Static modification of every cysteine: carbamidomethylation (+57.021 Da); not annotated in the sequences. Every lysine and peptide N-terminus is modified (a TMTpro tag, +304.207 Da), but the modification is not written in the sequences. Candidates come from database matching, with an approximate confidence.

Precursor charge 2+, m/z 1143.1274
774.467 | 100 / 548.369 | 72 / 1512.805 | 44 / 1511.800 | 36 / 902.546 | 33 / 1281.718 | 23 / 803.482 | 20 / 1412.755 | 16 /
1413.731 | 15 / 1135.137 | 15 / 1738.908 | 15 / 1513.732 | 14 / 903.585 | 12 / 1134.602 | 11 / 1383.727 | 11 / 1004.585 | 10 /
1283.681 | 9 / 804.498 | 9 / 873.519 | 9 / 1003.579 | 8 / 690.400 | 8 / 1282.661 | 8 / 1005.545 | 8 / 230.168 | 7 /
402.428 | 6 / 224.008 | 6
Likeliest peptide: GINTLVTYDMVPEPK (confidence 0.99)
Calculated monoisotopic mass: 2284.2634 Da | Error: -10.1 ppm | Intensity explained: 76% | Cleavages seen: 8 of 14 | Taxon: Homo sapiens | Stretches of unproven order: G1-T4, Y8-D9, P12-E13, P14-K15
Labelled peaks: 548.37 [y2]; 690.40 [b4]; 774.47 [y4]; 803.48 [b5]; 873.52 [y5]; 902.55 [b6]; 1004.59 [y6]; 1134.60 [parent-NH3^2+]; 1281.72 [b9]; 1282.66 [y8]; 1383.73 [y9]; 1412.76 [b10]; 1511.80 [b11]; 1512.81 [b11 iso1]

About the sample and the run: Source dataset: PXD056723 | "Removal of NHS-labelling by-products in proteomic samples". The study covers Homo sapiens and Bos taurus. Sample details: strain: Expi293; material: cell line tryptic peptides; treatment: Tris quench. Proteins were subjected to digestion with trypsin. Spectra were acquired by HCD fragmentation; the instrument was Orbitrap Ascend.